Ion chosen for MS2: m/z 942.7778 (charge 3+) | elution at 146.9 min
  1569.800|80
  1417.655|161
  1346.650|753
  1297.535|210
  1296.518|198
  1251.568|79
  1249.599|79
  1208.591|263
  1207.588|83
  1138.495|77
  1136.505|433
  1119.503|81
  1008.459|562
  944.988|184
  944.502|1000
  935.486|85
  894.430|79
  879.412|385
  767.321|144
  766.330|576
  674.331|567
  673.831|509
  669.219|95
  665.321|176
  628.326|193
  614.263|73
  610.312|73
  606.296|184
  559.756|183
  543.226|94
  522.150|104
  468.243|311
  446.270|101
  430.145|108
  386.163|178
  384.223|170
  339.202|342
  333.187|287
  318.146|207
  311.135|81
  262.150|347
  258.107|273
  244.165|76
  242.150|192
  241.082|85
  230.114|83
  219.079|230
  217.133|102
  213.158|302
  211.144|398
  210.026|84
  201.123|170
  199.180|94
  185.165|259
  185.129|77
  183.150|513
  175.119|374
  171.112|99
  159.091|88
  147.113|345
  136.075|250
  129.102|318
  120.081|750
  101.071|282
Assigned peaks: 175.12 = y1; 262.15 = y2; 333.19 = y3; 446.27 = y4; 606.30 = y5; 766.33 = y6; 879.41 = y7; 1008.46 = y8; 1136.51 = y9; 1249.60 = y10; 1346.65 = y11; 673.83 = y11++; 213.16 = b2; 628.33 = b7; 1296.52 = b13; 1119.50 = y9-NH3; 559.76 = y9-H2O++; 665.32 = y11-NH3++; 610.31 = b7-H2O; 185.17 = a2; 171.11 = int VA; 183.15 = int PL-CO; 185.13 = int IA; 211.14 = int PL; 230.11 = int QE-CO; 242.15 = int LQ; 258.11 = int QE; 339.20 = int PLQ; 468.24 = int PLQE; 101.07 = imm. Q; 120.08 = imm. F; 674.33 = y11++ M+1
Leading candidate: LVATDGAFSM(ox)DGDIAPLQEIC(cam)C(cam)LASR
Assignment confidence: 0.99
PTMs: oxidation on M10, carbamidomethylation on C21 and carbamidomethylation on C22
Elemental formula: C118H192N32O42S3
Calculated monoisotopic mass: 2825.3034 Da
Precursor error: +2.9 ppm
Bond coverage: 14 of 25
Species: Homo sapiens

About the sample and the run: The sample under study is from Homo sapiens. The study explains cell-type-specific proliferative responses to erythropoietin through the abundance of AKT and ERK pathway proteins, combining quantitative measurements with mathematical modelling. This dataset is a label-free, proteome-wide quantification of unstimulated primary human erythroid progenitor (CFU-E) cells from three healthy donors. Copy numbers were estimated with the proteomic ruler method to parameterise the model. Sample details: strain: primary erythroid progenitor (CFU-E) cells; material: whole cell lysate; clinical group: healthy donor; treatment: unstimulated, growth factor deprived; method: label-free LC-MS/MS, Q Exactive. Proteolysis was carried out with trypsin. Fragmentation by HCD.